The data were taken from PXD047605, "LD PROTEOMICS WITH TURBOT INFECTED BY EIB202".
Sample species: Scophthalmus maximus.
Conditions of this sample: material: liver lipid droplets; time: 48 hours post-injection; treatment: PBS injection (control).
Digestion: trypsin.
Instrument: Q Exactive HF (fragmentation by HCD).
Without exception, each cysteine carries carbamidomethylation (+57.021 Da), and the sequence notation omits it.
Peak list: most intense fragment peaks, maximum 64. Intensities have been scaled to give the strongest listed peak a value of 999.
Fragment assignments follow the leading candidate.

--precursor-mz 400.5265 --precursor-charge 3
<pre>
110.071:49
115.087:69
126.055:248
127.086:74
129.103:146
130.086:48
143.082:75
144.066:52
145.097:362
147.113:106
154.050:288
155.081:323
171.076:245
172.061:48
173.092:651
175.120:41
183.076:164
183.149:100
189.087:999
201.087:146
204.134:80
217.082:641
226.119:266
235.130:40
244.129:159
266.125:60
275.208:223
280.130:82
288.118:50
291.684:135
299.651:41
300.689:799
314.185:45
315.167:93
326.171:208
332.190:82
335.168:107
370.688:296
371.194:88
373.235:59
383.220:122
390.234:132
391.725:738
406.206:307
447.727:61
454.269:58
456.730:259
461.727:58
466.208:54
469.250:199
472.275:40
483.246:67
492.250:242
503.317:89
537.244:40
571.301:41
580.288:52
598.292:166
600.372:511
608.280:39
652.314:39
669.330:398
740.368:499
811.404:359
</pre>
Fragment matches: immonium H (110.071); int. AA-CO (115.087); y1-H2O (129.103); y1-NH3 (130.086); int. AA (143.082); int. AT-CO (145.097); y1 (147.113); int. AT-H2O (155.081); int. AT (173.092); int. EA-H2O (183.076); a2 (189.087); int. EA (201.087); y2 (204.134); b2 (217.082); int. ATA-H2O (226.119); y4++ (235.130); int. ATA (244.129); int. HQ (266.125); b3 (288.118); y5++ (299.651); y3-NH3 (315.167); y3 (332.190); y6++ (335.168); y7++ (370.688); y8++ (406.206); y9-H2O++ (447.727); y9++ (456.730); int. AEHQ (466.208); y4 (469.250); y10-H2O++ (483.246); y10++ (492.250); y5-H2O (580.288); y5 (598.292); y6 (669.330); y7 (740.368); y8 (811.404)
Proposed sequence: SEATAAAEHQGK
Probability: 0.99
Competing matches: none
PTMs: none
Calculated mass: 1198.5578 Da
Mass error: -0.1 ppm
Cleavages seen: 10 of 11